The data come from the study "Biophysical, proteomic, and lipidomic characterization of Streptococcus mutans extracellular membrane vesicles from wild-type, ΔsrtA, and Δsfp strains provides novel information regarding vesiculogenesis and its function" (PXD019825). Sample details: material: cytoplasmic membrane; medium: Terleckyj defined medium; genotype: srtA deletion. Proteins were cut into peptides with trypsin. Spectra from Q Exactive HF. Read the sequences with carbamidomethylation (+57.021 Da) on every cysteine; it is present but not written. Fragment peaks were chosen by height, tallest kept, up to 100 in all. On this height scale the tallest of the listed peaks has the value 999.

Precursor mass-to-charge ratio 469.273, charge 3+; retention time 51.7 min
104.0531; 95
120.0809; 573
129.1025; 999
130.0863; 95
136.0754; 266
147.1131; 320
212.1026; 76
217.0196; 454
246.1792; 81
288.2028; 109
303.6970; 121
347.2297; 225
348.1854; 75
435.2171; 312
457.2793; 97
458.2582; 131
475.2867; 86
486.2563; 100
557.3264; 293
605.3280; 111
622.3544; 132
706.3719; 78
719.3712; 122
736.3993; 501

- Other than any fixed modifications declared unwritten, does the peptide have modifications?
  Negative.

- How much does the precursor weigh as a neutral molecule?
  1404.797 Da, from (m/z − 1.00728) × 3.

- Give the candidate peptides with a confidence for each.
  VKIDTINFQTVK
Match probability: 99%

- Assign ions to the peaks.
  - F immonium, 120.0809
- y1-18, 129.1025
- y1-17, 130.0863
- y1, 147.1131
- y2, 246.1792
- y3, 347.2297
- y4-18, 457.2793
- y4-17, 458.2582
- y4, 475.2867
- b5, 557.3264
- y5-17, 605.3280
- y5, 622.3544
- y6-17, 719.3712
- y6, 736.3993

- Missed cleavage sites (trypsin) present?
  Number missed: 1, directly after K2.

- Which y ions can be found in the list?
  y1, y2, y3, y4, y5 and y6.